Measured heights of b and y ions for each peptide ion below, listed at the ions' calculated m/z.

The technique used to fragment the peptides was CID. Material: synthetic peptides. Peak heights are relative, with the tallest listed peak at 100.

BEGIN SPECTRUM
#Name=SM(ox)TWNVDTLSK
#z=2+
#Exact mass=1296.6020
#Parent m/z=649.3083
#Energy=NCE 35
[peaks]
234.145: 7.74 <y2> | 235.075: 18.02 <b2> | 282.155: 0.69 <y5^2> | 336.122: 12.05 <b3> | 347.229: 6.41 <y3> | 388.711: 0.94 <y7^2> |
448.277: 17.48 <y4> | 481.751: 0.59 <y8^2> | 522.202: 8.10 <b4> | 532.275: 3.67 <y9^2> | 563.304: 48.49 <y5> | 605.792: 7.09 <y10^2> |
636.245: 7.08 <b5> | 662.372: 11.64 <y6> | 735.313: 18.41 <b6> | 776.415: 49.07 <y7> | 850.340: 8.42 <b7> | 951.388: 4.85 <b8> |
962.494: 45.90 <y8> | 1063.542: 100.00 <y9> | 1064.472: 45.48 <b9> | 1151.504: 6.67 <b10>
END SPECTRUM

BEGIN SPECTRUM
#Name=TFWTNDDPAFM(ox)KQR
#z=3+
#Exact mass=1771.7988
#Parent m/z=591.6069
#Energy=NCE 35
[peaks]
216.140: 0.47 <y3^2> | 249.123: 67.17 <b2> | 289.658: 0.20 <y4^2> | 303.178: 1.25 <y2> | 363.192: 1.40 <y5^2> | 398.710: 0.50 <y6^2> |
431.272: 0.73 <y3> | 435.203: 17.89 <b3> | 447.237: 100.00 <y7^2> | 504.750: 13.54 <y8^2> | 536.250: 8.46 <b4> | 562.264: 13.28 <y9^2> |
578.308: 1.10 <y4> | 619.285: 49.28 <y10^2> | 650.293: 1.56 <b5> | 669.809: 92.84 <y11^2> | 725.376: 1.04 <y5> | 735.822: 0.27 <b12^2> |
765.320: 6.45 <b6> | 796.413: 0.49 <y6> | 799.851: 0.84 <b13^2> | 836.383: 5.18 <y13^2> | 880.347: 14.58 <b7> | 893.466: 17.12 <y7> |
977.400: 0.10 <b8> | 1008.493: 2.19 <y8> | 1048.437: 0.34 <b9> | 1123.520: 0.14 <y9> | 1195.505: 0.02 <b10> | 1237.563: 0.03 <y10> |
1342.541: 0.04 <b11>
END SPECTRUM

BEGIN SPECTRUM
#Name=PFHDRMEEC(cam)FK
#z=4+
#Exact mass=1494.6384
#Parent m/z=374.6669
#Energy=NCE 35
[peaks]
147.113: 10.49 <y1> | 191.597: 32.52 <b3^2> | 218.443: 14.26 <b5^3> | 227.610: 4.94 <y3^2> | 245.128: 3.39 <b2> | 249.111: 8.62 <b4^2> |
262.123: 8.23 <b6^3> | 292.131: 2.13 <y4^2> | 294.181: 33.18 <y2> | 305.138: 34.79 <b7^3> | 327.161: 15.31 <b5^2> | 348.152: 86.04 <b8^3> |
382.187: 4.69 <b3> | 392.682: 15.42 <b6^2> | 401.495: 11.05 <b9^3> | 422.172: 1.93 <y6^2> | 450.518: 4.16 <b10^3> | 454.212: 46.63 <y3> |
457.203: 41.65 <b7^2> | 466.869: 100.00 <y10^3> | 497.214: 3.19 <b4> | 500.223: 8.64 <y7^2> | 521.724: 38.84 <b8^2> | 557.736: 52.98 <y8^2> |
583.254: 6.52 <y4> | 601.740: 44.78 <b9^2> | 626.266: 1.22 <y9^2> | 653.315: 1.09 <b5> | 712.297: 2.06 <y5> | 843.338: 0.91 <y6> |
913.398: 0.64 <b7> | 1042.441: 0.66 <b8>
END SPECTRUM

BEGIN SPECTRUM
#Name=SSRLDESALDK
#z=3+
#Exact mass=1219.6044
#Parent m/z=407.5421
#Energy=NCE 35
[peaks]
147.113: 10.24 <y1> | 166.090: 0.50 <b3^2> | 175.071: 11.52 <b2> | 188.116: 1.24 <y3^2> | 223.634: 8.04 <y4^2> | 262.140: 20.75 <y2> |
267.150: 24.34 <y5^2> | 280.145: 32.10 <b5^2> | 331.172: 27.98 <b3> | 331.671: 9.39 <y6^2> | 344.667: 52.59 <b6^2> | 375.224: 100.00 <y3> |
388.183: 39.99 <b7^2> | 389.185: 32.01 <y7^2> | 423.701: 20.01 <b8^2> | 444.257: 8.75 <b4> | 445.727: 7.06 <y8^2> | 446.261: 80.66 <y4> |
480.243: 5.87 <b9^2> | 523.777: 35.99 <y9^2> | 533.293: 79.88 <y5> | 537.757: 3.42 <b10^2> | 559.283: 25.27 <b5> | 567.293: 24.85 <y10^2> |
662.336: 18.20 <y6> | 688.326: 28.25 <b6> | 775.358: 5.32 <b7> | 777.362: 2.77 <y7> | 846.395: 2.68 <b8> | 890.447: 0.38 <y8>
END SPECTRUM

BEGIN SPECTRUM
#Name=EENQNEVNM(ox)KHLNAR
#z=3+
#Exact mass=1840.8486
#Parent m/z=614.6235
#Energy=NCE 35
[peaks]
237.145: 2.22 <y4^2> | 246.156: 0.32 <y2> | 259.092: 4.78 <b2> | 305.675: 2.66 <y5^2> | 360.199: 10.23 <y3> | 369.722: 1.44 <y6^2> |
373.135: 5.15 <b3> | 443.240: 3.41 <y7^2> | 473.283: 16.81 <y4> | 500.261: 44.34 <y8^2> | 501.194: 13.92 <b4> | 549.795: 73.54 <y9^2> |
610.342: 7.76 <y5> | 614.317: 2.69 <y10^2> | 671.338: 100.00 <y11^2> | 685.294: 4.63 <b11^2> | 735.368: 23.95 <y12^2> | 738.437: 4.96 <y6> |
741.836: 4.31 <b12^2> | 744.279: 4.34 <b6> | 792.389: 74.71 <y13^2> | 798.857: 1.06 <b13^2> | 834.376: 1.84 <b14^2> | 843.348: 2.29 <b7> |
856.910: 4.44 <y14^2> | 885.472: 0.44 <y7> | 957.391: 0.20 <b8> | 999.515: 1.93 <y8> | 1098.584: 0.85 <y9> | 1232.521: 0.21 <b10>
END SPECTRUM